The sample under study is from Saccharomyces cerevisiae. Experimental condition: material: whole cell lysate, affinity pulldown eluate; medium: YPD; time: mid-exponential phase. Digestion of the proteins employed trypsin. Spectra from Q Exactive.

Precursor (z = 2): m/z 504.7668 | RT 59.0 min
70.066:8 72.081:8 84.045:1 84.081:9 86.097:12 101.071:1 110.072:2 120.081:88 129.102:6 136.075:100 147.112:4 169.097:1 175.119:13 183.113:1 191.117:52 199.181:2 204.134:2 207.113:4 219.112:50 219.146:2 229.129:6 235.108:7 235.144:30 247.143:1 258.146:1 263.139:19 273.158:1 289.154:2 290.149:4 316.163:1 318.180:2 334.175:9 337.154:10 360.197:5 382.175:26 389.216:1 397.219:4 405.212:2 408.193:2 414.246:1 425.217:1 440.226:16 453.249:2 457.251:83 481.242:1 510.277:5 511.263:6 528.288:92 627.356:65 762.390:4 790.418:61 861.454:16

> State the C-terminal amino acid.
Arginine (R)

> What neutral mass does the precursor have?
That works out to 1007.519 Da: (m/z − 1.00728) × 2.

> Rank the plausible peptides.
#1 FAYVAPGQR - 99%

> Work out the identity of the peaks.
70.066: P immonium, 72.081: V immonium, 84.045: Q-NH3 immonium, 101.071: Q immonium, 120.081: F immonium, 136.075: Y immonium, 169.097: internal-AP, 175.119: y1, 191.117: a2, 207.113: internal-AY-CO, 219.112: b2, 229.129: y4 2+, 235.108: internal-AY, 235.144: internal-YV-CO, 263.139: internal-YV, 334.175: internal-AYV, 360.197: y3, 382.175: b3, 405.212: internal-AYVA, 440.226: y4-NH3, 453.249: a4, 457.251: y4, 481.242: b4, 511.263: y5-NH3, 528.288: y5, 627.356: y6, 790.418: y7, 861.454: y8

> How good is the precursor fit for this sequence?
The computed m/z is 504.7667; the error is therefore +0.2 ppm.